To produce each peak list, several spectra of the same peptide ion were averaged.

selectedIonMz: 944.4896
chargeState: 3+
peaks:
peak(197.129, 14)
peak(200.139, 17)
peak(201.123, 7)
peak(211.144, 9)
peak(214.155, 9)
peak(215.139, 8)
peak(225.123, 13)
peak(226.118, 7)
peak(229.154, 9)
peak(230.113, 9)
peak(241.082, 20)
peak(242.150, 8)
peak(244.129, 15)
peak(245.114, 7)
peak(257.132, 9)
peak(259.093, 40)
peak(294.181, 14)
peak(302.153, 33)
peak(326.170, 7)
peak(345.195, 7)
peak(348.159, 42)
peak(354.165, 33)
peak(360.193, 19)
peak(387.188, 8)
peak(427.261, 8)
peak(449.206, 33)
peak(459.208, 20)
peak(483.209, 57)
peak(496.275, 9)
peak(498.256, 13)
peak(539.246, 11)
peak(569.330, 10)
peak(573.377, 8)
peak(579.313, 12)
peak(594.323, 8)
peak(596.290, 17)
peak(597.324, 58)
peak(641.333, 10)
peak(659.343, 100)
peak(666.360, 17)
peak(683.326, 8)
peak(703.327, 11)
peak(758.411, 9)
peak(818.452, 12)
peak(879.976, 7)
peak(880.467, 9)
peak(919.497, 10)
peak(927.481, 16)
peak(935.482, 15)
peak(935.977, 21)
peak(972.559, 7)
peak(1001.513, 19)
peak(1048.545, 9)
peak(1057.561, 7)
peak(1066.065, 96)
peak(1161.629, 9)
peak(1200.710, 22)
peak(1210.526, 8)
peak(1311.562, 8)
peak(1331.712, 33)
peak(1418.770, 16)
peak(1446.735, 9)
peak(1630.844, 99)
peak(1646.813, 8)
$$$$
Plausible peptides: {"QLAGM(+43.99)RGLMAKPDGSIIETPITANFR": "very likely, 90%"}
Chemical formula: C122H203N35O38S2 | Calculated mass: 2830.4470 Da | From protein: DNA-directed RNA polymerase subunit beta' (rpoC, P0A8T7)
Ions assigned: a2 at 214.155; b2-NH3 at 225.123; b2 at 242.150; int(GLM) at 302.153; b12-NH3^2 at 641.333; b6-H2O at 683.326; y7 at 818.452; y16^2 at 879.976; y16^2 isotope at 880.467; y8 at 919.497; y9 at 1048.545; y20-NH3^2 at 1057.561; y20^2 at 1066.065; y10 at 1161.629; y13 at 1418.770; y15 at 1630.844

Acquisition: The sample was obtained from Escherichia coli. These are HCD spectra.